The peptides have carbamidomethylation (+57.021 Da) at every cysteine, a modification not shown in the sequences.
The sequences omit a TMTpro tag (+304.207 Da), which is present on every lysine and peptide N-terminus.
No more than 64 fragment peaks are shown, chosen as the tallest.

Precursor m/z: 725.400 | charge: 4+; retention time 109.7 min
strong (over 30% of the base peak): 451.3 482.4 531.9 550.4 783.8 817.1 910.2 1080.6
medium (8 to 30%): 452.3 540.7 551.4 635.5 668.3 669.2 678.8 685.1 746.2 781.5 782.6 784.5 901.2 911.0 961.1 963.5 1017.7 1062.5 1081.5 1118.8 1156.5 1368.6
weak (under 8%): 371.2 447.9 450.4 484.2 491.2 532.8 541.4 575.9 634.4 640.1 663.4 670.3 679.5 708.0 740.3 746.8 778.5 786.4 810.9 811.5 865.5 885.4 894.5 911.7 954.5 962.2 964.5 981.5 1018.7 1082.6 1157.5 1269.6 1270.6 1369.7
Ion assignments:
| m/z | ion |
|---|---|
| 451.3 | y1 |
| 550.4 | y2 |
| 663.4 | y3 |
| 778.5 | y4 |
| 865.5 | y5 |
| 575.9 | y8++ |
| 668.3 | y10++ |
| 910.2 | y14++ |
| 634.4 | b3 |
| 894.5 | b5 |
| 981.5 | b6 |
| 1080.6 | b7 |
| 782.6 | b11++ |
| 810.9 | b12++ |
| 961.1 | b15++ |
| 1017.7 | b16++ |
| 1118.8 | b18++ |
| 901.2 | y14-H2O++ |
| 963.5 | b6-H2O |
| 1062.5 | b7-H2O |
| 781.5 | b4 or y12++ |
| 452.3 | y1 iso1 |
| 551.4 | y2 iso1 |
| 964.5 | b6-H2O iso1 |
| 1081.5 | b7 iso1 |
Sequence: DDVFLSVPCILGQN[Deamidated]GISDLVK (confidence 95%)
Formula: C117[13C]14H214N26[15N]4O40S
Bonds covered: 13 of 20
Protein match: L-lactate dehydrogenase A chain (LDHA, P00338)
Neutral mass: 2897.571 Da

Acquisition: Sampled organism(s): Homo sapiens. Recorded for this sample: material: retina (macular punch inferior to fovea); mixed in multiplex: post-mortem interval 12 h and 18 h, 7 donors; fraction: high pH fraction 30% acetonitrile. Peptides were produced with trypsin as the protease. The instrument was Orbitrap Eclipse, and the fragmentation method was CID. Fragment m/z values are accurate only to about 0.5.